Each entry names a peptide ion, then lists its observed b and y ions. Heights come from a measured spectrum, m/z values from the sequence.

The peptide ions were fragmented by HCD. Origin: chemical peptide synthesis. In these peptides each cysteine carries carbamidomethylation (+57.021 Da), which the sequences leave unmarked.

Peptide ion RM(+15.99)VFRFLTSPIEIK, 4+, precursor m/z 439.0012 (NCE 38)
> 147.1128 (100) <y1>
> 260.1969 (46) <y2>
> 300.1918 (34) <y5(2+)>
> 353.6945 (50) <b5(2+)>
> 389.2395 (27) <y3>
> 403.2122 (5) <b3>
> 427.2287 (30) <b6(2+)>
> 483.7708 (30) <b7(2+)>
> 502.3235 (38) <y4>
> 524.3079 (5) <y9(2+)>
> 534.2946 (8) <b8(2+)>
> 577.8106 (25) <b9(2+)>
> 599.3763 (33) <y5>
> 686.4083 (6) <y6>

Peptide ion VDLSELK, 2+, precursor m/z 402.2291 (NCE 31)
> 147.1128 (18) <y1>
> 215.1026 (26) <b2>
> 260.1969 (39) <y2>
> 328.1867 (2) <b3>
> 389.2395 (6) <y3>
> 476.2715 (34) <y4>
> 589.3555 (56) <y5>
> 704.3825 (100) <y6>

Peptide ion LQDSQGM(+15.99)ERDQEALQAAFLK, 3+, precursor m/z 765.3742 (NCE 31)
> 147.1128 (18) <y1>
> 204.1363 (4) <y3(2+)>
> 242.1499 (70) <b2>
> 260.1969 (21) <y2>
> 357.1768 (21) <b3>
> 407.2653 (20) <y3>
> 444.2089 (5) <b4>
> 478.3024 (12) <y4>
> 549.3395 (15) <y5>
> 572.2675 (2) <b5>
> 629.2889 (2) <b6>
> 677.3981 (12) <y6>
> 752.8203 (9) <b13(2+)>
> 759.8992 (7) <y13(2+)>
> 790.4822 (11) <y7>
> 833.4169 (5) <y14(2+)>
> 861.5193 (11) <y8>
> 861.9276 (39) <y15(2+)>
> 925.9569 (14) <y16(2+)>
> 969.4729 (31) <y17(2+)>
> 990.5618 (6) <y9>
> 1017.9629 (7) <b18(2+)>
> 1026.9863 (100) <y18(2+)>
> 1091.0156 (8) <y19(2+)>
> 1118.6205 (4) <y10>
> 1504.6333 (3) <b13>

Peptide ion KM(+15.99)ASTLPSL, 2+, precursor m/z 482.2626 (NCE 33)
> 132.1019 (17) <y1>
> 219.1339 (22) <y2>
> 276.1376 (5) <b2>
> 316.1867 (100) <y3>
> 324.6729 (1) <b6(2+)>
> 347.1747 (3) <b3>
> 429.2708 (2) <y4>
> 434.2068 (5) <b4>
> 530.3184 (1) <y5>
> 535.2545 (20) <b5>
> 648.3385 (97) <b6>
> 745.3913 (1) <b7>
> 832.4233 (6) <b8>

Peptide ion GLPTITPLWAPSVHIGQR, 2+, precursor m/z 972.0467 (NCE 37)
> 171.1128 (18) <b2>
> 175.1190 (23) <y1>
> 268.1656 (5) <b3>
> 360.1990 (5) <y3>
> 369.2133 (5) <b4>
> 473.2831 (3) <y4>
> 610.3420 (13) <y5>
> 796.4424 (4) <y7>
> 893.4952 (64) <y8>
> 964.5323 (40) <y9>
> 1150.6116 (29) <y10>
> 1263.6957 (5) <y11>
> 1360.7484 (100) <y12>
> 1461.7961 (21) <y13>

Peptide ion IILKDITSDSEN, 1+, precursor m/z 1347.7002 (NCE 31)
> 227.1754 (52) <b2>
> 340.2595 (16) <b3>
> 468.3544 (8) <b4>
> 583.3813 (100) <b5>
> 696.4655 (58) <b6>
> 797.5131 (24) <b7>
> 884.5452 (9) <b8>
> 999.5721 (26) <b9>
> 1008.4480 (25) <y9>
> 1121.5321 (17) <y10>
> 1215.6467 (16) <b11>
> 1234.6161 (6) <y11>